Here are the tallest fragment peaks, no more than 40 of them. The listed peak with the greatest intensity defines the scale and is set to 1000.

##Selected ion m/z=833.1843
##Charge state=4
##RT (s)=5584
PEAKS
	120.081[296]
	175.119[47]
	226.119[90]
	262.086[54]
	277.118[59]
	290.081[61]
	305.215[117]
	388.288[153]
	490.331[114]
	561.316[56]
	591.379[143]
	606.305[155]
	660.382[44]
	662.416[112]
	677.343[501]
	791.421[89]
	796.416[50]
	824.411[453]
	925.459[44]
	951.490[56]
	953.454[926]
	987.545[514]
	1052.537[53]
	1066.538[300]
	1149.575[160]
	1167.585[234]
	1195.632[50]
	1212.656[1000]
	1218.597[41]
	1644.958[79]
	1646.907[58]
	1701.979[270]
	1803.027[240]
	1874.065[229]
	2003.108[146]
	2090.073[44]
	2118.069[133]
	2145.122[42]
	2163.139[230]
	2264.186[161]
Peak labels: y1 +R at 175.119, y4 +TWV at 561.316, y5 +V at 660.382, y6 +M at 791.421, y8 +PV at 987.545, y10 +PQ at 1212.656, y11 +K[TMTpro] at 1644.958, y12 +G at 1701.979, y13 +T at 1803.027, y14 +A at 1874.065, y15 +E at 2003.108, y16 +C[Carbamidomethyl] at 2163.139, y17 +T at 2264.186, b3 +[TMTpro]-EGD at 606.305, b4 +A at 677.343, b5 +F at 824.411, b6 +E at 953.454, b7 +L at 1066.538, b8 +T at 1167.585, b14 at 2118.069, y10-NH3 at 1195.632, y16-H2O at 2145.122, b8-H2O at 1149.575, a5 at 796.416, a6 at 925.459, a14 at 2090.073, int PQ at 226.119, int TC[Carbamidomethyl] at 262.086, int FE at 277.118, int C[Carbamidomethyl]E at 290.081, int GK[TMTpro] at 490.331, int TGK[TMTpro] at 591.379, int ATGK[TMTpro] at 662.416, immonium F at 120.081, whole tag at 305.215
Suggested sequence: [TMTpro]-EGDAFELTC[Carbamidomethyl]EATGK[TMTpro]PQPVMVTWVR
Estimated confidence: 99%
PTMs: a TMTpro tag on the N-terminus, carbamidomethylation on C9 and a TMTpro tag on K14
Theoretical neutral mass: 3328.7081 Da
Precursor error: -0.0 ppm
Share of listed intensity explained: 95%
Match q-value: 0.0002
Source protein: Cell adhesion molecule 1 (Cadm1, Q6AYP5)
Protein positions: 262-285
Protein's organism: Rattus norvegicus

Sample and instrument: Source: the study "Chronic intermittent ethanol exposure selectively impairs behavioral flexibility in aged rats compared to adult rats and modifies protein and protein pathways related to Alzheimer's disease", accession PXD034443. The biological source of the sample is Rattus norvegicus. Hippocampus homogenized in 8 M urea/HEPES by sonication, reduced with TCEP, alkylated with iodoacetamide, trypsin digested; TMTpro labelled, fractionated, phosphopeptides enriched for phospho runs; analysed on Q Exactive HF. Sample details: material: hippocampus; time: young adult (8 weeks old at start); tmt mix: ethanol gavage and water gavage rats; fraction: 2. The sample was digested using trypsin. Instrument | Q Exactive HF.